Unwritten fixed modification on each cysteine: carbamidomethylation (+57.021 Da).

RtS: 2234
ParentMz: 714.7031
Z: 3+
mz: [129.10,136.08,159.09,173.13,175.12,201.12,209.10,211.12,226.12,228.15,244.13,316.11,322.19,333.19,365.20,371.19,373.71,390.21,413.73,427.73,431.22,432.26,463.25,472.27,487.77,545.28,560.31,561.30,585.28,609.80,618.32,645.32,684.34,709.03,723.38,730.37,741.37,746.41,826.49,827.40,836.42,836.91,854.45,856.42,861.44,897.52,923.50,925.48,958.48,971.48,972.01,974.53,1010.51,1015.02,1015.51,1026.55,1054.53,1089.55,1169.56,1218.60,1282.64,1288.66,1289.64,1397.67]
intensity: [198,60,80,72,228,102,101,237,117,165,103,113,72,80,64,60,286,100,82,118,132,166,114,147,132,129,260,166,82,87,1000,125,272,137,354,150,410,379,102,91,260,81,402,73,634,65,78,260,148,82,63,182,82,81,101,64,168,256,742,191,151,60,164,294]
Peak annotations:
mz,ion
175.12,y(1) +R
333.19,y(3) +AS
390.21,y(4) +G
560.31,y(6) +GL
723.38,y(7) +Y
923.50,y(9) +SL
1010.51,y(10) +S
971.48,y(20)++
1015.02,y(21)++ +S
201.12,b(2) +LS
1289.64,b(14)-NH3
645.32,b(14)-NH3++
173.13,a(2)
709.03,p-NH3+++
136.08,imm Y
Proposed peptides: {"LSSVRPGGFGSSSSLYGLGASR": "90%"}
PTMs: none | Elemental formula: C92H148N28O31 | Precursor mass error: +0.4 ppm | Matched intensity: 17% | Protein: Keratin, type II cytoskeletal 7 (KRT7, Q29S21) | Protein positions: 26-47 | Species: Bos taurus | Measured neutral mass: 2141.087 Da

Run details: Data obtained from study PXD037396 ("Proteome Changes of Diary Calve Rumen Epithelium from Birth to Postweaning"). Source species: Bos taurus. Experimental condition: strain: Holstein; material: rumen epithelium. Enzyme used for proteolysis: trypsin. Instrument: Q Exactive HF, HCD.